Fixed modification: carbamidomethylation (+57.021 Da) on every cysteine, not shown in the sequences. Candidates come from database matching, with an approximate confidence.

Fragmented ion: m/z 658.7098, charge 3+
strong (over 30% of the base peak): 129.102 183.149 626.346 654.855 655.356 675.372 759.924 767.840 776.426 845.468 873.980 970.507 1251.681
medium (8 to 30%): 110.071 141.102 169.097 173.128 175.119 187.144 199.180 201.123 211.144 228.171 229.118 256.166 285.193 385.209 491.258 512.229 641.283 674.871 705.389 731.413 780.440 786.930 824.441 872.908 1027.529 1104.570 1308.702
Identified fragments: nothing assigned
Interpretation: no reliable match
Observed mass: 1973.108 Da

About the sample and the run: Derived from Homo sapiens. Conditions of this sample: material: immunoprecipitated FOXK2 protein; extract: FOXK2 immunoprecipitation, S-Trap digest. Digestion was done with trypsin. MS2 spectra: HCD, acquired on Orbitrap Fusion Lumos.